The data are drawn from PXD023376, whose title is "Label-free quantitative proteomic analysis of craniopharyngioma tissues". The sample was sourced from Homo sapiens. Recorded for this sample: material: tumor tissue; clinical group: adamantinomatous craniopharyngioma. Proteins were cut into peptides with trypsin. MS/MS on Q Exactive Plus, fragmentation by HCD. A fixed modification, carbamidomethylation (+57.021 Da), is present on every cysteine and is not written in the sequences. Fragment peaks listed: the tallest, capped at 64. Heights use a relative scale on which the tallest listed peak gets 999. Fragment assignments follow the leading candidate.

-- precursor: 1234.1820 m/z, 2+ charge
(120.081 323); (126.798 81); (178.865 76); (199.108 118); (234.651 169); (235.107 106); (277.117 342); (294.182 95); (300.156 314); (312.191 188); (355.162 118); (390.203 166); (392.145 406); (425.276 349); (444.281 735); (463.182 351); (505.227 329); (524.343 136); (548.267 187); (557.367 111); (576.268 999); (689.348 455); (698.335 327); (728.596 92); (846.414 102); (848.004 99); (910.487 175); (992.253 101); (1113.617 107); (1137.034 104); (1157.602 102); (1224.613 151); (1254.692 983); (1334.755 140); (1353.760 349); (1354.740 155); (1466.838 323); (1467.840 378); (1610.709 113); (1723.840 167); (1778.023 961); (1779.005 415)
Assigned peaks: 120.081: immonium F, 199.108: int(PT), 277.117: int(FE), 294.182: int(LPT-H2O), 300.156: b3, 312.191: int(LPT), 355.162: int(PEQ), 390.203: int(FEL), 392.145: int(DFE), 425.276: int(LPTI), 444.281: y4, 463.182: int(ADFE), 505.227: int(DFEL), 524.343: int(PTIIV), 548.267: a5, 557.367: y5, 576.268: b5, 689.348: b6, 698.335: int(PEQTIE), 1113.617: b10, 1254.692: y11, 1353.760: y12, 1466.838: y13, 1467.840: y13 M+1, 1778.023: y16
Sequences that fit:
- IADFELPTIIVPEQTIEIPSIK as its M+1 isotope [good]
Elemental formula: C115H188N24O35
Theoretical neutral mass: 2465.3669 Da
Bonds covered: 8 of 21
Protein match: Apolipoprotein B-100 (APOB, P04114)
Position in protein: 3847-3868
Species: Homo sapiens
Order not shown by the fragments: I1-D3, F4-E5, P7-I9, P12-E17, P19-K22